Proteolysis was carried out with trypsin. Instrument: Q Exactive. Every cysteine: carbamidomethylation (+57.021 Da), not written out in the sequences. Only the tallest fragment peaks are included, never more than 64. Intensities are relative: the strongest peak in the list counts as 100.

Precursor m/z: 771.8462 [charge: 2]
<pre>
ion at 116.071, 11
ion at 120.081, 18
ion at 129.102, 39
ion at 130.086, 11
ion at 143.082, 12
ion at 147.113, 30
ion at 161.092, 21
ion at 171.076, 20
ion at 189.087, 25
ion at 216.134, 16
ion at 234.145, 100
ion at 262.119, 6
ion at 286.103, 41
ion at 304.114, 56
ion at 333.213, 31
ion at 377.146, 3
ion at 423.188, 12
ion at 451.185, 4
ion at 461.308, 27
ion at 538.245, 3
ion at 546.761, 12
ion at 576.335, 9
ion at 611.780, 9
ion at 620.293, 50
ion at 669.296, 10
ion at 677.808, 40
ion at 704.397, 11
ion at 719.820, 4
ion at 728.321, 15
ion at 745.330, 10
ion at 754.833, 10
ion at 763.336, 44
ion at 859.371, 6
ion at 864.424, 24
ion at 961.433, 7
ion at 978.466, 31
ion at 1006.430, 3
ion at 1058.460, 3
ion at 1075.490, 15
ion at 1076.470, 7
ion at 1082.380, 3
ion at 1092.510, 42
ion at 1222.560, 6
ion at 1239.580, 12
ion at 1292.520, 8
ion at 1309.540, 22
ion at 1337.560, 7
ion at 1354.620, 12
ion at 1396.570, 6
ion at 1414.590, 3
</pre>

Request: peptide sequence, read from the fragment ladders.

The precursor has m/z 771.8462 and charge 2+, which gives a neutral mass of 1541.678 Da.

y series, read from the C-terminus, beginning at water plus a proton (19.018):
y1 147.113: +128.095 = K
y2 234.145: +87.032 = S
y3 333.213: +99.068 = V
y4 461.308: +128.095 = K
y5 576.335: +115.027 = D
y6 704.397: +128.062 = Q
y7 864.424: +160.027 = C(+57.02)
y8 978.466: +114.042 = N
y9 1092.510: +114.044 = N
y10 1239.580: +147.070 = F
End of the y ladder to MH+: 303.11 = a gap that this step does not resolve

Series: b; read from: N-terminus; start: a proton (1.007):
b2 189.087: +188.080 = tentatively G + M, or S + T, order unknown
b3 304.114: +115.027 = D
b4 451.185: +147.071 = F
b? 1082.380: +631.195 = a gap that this step does not resolve
b? 1309.540: +227.160 = tentatively K + V, order unknown
b? 1396.570: +87.030 = S
(MH+ - H2O) less the final b ion: 128.10 = K

From these steps alone: <gap 188.080>DFNNCQDKVSK.

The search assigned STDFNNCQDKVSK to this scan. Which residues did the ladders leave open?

The gap of 188.080 is ST, calculated 188.080.
Total: 1541.678 Da calculated, 1541.678 Da from the precursor.

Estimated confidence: 99%
Assigned peaks:
147.11 → y1
234.15 → y2
333.21 → y3
461.31 → y4
576.34 → y5
704.40 → y6
864.42 → y7
978.47 → y8
1092.51 → y9
546.76 → y9²⁺
1239.58 → y10
620.29 → y10²⁺
677.81 → y11²⁺
189.09 → b2
304.11 → b3
451.19 → b4
1082.38 → b9
1309.54 → b11
1396.57 → b12
129.10 → y1-H2O
130.09 → y1-NH3
216.13 → y2-H2O
961.43 → y8-NH3
1075.49 → y9-NH3
538.25 → y9-NH3²⁺
1222.56 → y10-NH3
611.78 → y10-NH3²⁺
669.30 → y11-NH3²⁺
719.82 → y12-NH3²⁺
171.08 → b2-H2O
286.10 → b3-H2O
1292.52 → b11-NH3
161.09 → a2
423.19 → a4
763.34 → prec-NH3²⁺
262.12 → FN internal
377.15 → DFN internal
120.08 → Imm-F